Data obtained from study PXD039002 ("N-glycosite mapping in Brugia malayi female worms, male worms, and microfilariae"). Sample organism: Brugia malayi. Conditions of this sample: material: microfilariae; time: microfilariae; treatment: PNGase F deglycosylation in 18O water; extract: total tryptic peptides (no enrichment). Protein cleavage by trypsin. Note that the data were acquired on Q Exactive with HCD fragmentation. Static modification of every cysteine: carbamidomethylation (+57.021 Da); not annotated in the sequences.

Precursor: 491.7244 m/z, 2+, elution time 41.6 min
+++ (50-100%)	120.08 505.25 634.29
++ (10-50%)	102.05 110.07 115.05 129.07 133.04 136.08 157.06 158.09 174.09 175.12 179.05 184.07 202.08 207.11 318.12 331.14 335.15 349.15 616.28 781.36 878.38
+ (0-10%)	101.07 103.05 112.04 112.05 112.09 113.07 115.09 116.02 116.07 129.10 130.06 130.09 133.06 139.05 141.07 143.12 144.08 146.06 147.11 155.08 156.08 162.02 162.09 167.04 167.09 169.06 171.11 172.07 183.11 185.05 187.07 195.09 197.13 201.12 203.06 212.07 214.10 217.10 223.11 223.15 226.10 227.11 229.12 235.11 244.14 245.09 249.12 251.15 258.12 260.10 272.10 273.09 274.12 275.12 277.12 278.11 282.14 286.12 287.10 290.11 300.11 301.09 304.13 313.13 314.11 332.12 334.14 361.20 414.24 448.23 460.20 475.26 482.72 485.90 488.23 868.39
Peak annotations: y1+ at 175.12, y2+ at 335.15, y3+ at 448.23, y4+ at 505.25, y5+ at 634.29, y6+ at 781.36, y7+ at 868.39, b2+ at 202.08, b3+ at 349.15, y1-NH3+ at 158.09, y2-NH3+ at 318.12, y4-NH3+ at 488.23, y5-H2O+ at 616.28, b2-H2O+ at 184.07, b2-NH3+ at 185.05, b3-H2O+ at 331.14, b3-NH3+ at 332.12, a2+ at 174.09, precursor-H2O++ at 482.72, int. GL-CO at 143.12, int. EG-H2O at 169.06, int. GL at 171.11, int. EG at 187.07, int. SF-CO at 207.11, int. SF-H2O at 217.10, int. SF at 235.11, int. FE-CO at 249.12, int. LC at 274.12, int. FE at 277.12, int. FEG at 334.14, E immonium at 102.05, R-NH3 immonium at 112.09, F immonium at 120.08, C(cam) immonium at 133.04
Top candidate: NSFEGLCR
Estimated confidence: confident
Modified residues: only the fixed ones
Chemical formula: C40H63N13O14S
Calculated mass: 981.4338 Da
Matched intensity: 61%
Observed mass: 981.434 Da